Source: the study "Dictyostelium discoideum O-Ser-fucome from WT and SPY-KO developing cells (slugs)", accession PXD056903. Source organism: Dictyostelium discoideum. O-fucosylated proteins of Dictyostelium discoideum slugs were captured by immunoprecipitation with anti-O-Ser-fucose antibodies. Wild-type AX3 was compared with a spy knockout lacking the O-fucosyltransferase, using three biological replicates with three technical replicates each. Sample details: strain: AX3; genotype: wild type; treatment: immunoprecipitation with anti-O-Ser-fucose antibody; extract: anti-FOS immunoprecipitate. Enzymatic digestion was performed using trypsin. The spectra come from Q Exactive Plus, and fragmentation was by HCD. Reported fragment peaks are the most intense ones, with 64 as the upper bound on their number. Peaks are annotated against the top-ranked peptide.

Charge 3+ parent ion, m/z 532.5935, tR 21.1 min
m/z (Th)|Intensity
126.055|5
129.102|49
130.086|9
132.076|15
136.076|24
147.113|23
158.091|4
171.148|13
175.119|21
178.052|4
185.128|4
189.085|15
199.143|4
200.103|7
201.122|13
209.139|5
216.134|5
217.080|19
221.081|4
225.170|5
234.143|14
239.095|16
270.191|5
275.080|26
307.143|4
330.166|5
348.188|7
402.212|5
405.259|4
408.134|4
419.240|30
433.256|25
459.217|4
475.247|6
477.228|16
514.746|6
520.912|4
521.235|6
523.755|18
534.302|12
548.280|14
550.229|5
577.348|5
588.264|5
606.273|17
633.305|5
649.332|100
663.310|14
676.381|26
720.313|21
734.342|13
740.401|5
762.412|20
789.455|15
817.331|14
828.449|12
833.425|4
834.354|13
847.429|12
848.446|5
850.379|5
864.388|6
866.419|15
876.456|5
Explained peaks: y1-H2O 129.102 | y1-NH3 130.086 | immonium Y 136.076 | y1 147.113 | TD-CO internal 189.085 | y2-H2O 216.134 | TD internal 217.080 | y2 234.143 | b2 270.191 | TDL internal 330.166 | y3 348.188 | a3 405.259 | b3 433.256 | y4-H2O 459.217 | y4 477.228 | b4 534.302 | y5-H2O 588.264 | y5 606.273 | b5 649.332 | y6 720.313 | b6 762.412 | y7-NH3 817.331 | y7 834.354 | b7 876.456
ID: RLYTDLNNEENSK, high
Formula: C66H106N20O26; Calculated monoisotopic mass: 1594.7587 Da; Mass error: -0.0 ppm; Share of listed intensity explained: 52%; Bonds covered: 11 of 12; Source protein: B box-type domain-containing protein (DDB_G0283255, Q54RD1); Protein positions: 430-442; Organism: Dictyostelium discoideum; Observed mass: 1594.759 Da; Order not shown by the fragments: R1-L2